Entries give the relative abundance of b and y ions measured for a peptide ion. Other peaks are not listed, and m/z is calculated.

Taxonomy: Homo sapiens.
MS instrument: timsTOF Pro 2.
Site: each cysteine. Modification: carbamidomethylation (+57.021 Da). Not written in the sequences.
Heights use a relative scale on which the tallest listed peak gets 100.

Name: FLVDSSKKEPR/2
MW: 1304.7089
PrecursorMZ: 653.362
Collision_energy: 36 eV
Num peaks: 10
261.160 24 b2
272.172 57 y2
401.214 26 y3
529.309 33 y4
657.404 100 y5
744.436 30 y6
831.468 56 y7
946.495 46 y8
1034.552 13 b9
1045.564 39 y9

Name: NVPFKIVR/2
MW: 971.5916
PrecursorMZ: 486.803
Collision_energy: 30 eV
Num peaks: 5
274.187 52 y2
387.271 100 y3
515.366 75 y4
662.435 17 y5
759.488 95 y6

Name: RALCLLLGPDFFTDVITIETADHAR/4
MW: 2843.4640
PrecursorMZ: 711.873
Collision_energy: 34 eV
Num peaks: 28
251.134 65 b4²⁺
341.230 30 b3
364.218 63 b6²⁺
383.215 52 y3
498.242 65 y4
501.260 48 b4
507.254 24 y9²⁺
555.310 41 b10²⁺
563.796 58 y10²⁺
569.279 60 y5
614.344 95 b5
670.327 77 y6
721.368 99 y13²⁺
727.428 100 b6
799.369 76 y7
840.512 35 b7
897.534 13 b8
912.453 53 y8
925.950 48 y16²⁺
974.476 78 y17²⁺
1002.987 66 y18²⁺
1013.501 36 y9
1109.614 13 b10
1126.585 36 y10
1225.654 13 y11
1256.682 13 b11
1340.680 48 y12
1441.728 27 y13

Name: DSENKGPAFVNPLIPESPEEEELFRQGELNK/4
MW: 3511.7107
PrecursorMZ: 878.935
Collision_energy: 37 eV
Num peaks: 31
316.138 24 b6²⁺
332.109 12 b3
400.183 43 b8²⁺
473.717 30 b9²⁺
523.251 27 b10²⁺
552.812 23 y9²⁺
560.304 22 y5
580.273 51 b11²⁺
628.799 58 b12²⁺
631.268 15 b6
681.854 12 y11²⁺
685.341 30 b13²⁺
688.362 15 y6
741.883 31 b14²⁺
799.358 18 b8
844.464 17 y7
859.423 25 y14²⁺
902.939 15 y15²⁺
946.427 22 b9
967.461 45 y16²⁺
1015.987 100 y17²⁺
1045.495 23 b10
1072.529 27 y18²⁺
1104.616 14 y9
1129.071 15 y19²⁺
1159.538 45 b11
1177.597 16 y20²⁺
1234.619 22 y21²⁺
1362.701 7 y11
1369.675 6 b13
1482.759 13 b14

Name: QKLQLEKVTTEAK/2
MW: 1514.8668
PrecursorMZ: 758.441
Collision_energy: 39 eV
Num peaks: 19
218.150 12 y2
257.161 28 b2
347.193 27 y3
370.245 29 b3
448.240 18 y4
498.303 49 b4
549.288 76 y5
611.388 52 b5
648.356 12 y6
740.430 12 b6
776.451 12 y7
905.494 29 y8
1018.578 51 y9
1146.636 26 y10
1169.689 64 b10
1259.721 100 y11
1298.731 16 b11
1369.769 48 b12
1387.816 13 y12

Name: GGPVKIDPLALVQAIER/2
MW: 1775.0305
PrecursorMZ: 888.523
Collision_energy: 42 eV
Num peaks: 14
311.171 53 b4
417.246 12 y3
439.266 44 b5
488.283 57 y4
552.350 100 b6
616.341 25 y5
667.377 25 b7
715.410 10 y6
828.494 56 y7
1109.668 56 y10
1160.704 51 b12
1224.695 10 y11
1337.779 31 y12
1465.874 54 y13

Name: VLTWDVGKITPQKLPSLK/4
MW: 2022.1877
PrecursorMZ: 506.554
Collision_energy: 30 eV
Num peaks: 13
343.234 12 y6²⁺
347.229 100 y3
407.263 45 y7²⁺
444.282 64 y4
506.314 29 y9²⁺
557.366 34 y5
626.903 14 y11²⁺
655.414 38 y12²⁺
685.461 30 y6
762.461 61 y14²⁺
910.572 65 y8
1011.620 30 y9
1113.630 12 b10

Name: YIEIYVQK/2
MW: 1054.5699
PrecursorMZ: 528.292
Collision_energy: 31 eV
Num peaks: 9
275.171 47 y2
277.155 45 b2
374.240 28 y3
406.197 66 b3
519.281 32 b4
537.303 78 y4
650.387 42 y5
779.430 100 y6
892.514 50 y7

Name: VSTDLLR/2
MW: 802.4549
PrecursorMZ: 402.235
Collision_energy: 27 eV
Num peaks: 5
401.287 93 y3
516.266 67 b5
516.314 26 y4
617.362 44 y5
704.394 100 y6